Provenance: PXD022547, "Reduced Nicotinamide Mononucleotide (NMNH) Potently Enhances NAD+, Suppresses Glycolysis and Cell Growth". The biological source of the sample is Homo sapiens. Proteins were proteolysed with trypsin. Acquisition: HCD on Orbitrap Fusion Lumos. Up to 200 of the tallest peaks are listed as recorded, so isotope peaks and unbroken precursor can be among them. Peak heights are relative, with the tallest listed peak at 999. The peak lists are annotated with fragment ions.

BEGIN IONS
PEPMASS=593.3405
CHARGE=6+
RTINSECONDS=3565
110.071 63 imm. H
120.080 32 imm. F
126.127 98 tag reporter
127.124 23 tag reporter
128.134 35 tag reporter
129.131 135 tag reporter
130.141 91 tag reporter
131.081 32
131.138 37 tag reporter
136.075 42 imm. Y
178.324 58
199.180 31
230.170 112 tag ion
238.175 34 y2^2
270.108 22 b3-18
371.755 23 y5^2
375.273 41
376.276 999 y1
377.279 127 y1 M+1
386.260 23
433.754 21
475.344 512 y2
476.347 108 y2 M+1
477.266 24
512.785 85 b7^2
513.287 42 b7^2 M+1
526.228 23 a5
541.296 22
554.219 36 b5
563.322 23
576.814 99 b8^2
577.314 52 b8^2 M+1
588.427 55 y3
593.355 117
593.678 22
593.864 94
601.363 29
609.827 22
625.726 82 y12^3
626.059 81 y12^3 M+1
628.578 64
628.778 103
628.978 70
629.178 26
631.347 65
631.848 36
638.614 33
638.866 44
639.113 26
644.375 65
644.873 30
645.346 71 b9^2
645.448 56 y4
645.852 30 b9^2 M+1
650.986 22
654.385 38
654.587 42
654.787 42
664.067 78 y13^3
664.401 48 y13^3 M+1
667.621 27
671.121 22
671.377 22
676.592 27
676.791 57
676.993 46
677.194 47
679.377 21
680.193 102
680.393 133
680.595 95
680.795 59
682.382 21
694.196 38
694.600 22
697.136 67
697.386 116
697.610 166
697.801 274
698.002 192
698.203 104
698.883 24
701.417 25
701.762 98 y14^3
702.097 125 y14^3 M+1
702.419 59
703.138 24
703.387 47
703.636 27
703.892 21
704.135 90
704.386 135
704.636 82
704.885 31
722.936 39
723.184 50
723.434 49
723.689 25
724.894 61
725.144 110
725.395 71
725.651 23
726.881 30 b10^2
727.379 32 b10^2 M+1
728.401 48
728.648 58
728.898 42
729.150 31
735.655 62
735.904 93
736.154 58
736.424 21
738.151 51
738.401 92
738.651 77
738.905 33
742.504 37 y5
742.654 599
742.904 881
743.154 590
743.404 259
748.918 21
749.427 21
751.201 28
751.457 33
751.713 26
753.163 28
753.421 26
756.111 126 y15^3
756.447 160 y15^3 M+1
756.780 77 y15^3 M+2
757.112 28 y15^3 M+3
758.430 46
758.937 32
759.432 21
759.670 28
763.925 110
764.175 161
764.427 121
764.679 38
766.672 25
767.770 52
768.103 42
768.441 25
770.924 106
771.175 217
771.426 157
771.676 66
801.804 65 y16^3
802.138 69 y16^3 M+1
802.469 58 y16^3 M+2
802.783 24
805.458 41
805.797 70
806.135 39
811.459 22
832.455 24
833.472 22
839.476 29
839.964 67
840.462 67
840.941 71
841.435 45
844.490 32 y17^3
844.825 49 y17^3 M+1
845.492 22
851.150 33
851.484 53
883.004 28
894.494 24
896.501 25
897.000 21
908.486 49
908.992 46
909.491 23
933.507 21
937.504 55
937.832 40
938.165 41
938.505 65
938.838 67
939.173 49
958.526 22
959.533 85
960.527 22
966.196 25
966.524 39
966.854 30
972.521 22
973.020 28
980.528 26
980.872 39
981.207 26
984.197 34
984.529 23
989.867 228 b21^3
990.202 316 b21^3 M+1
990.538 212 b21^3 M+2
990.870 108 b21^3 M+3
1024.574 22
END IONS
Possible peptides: {"ASEEHLK(tmt)QHYIDLK(tmt)DRPFFPGLVK(tmt)": "very high, 99%"}
Formula: C157[13C]12H263N38[15N]3O42
Intensity explained: 34%
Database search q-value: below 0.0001
Precursor neutral mass: 3553.999 Da
Residues whose order the peaks leave open: A1-H5, L6-K7, L13-F19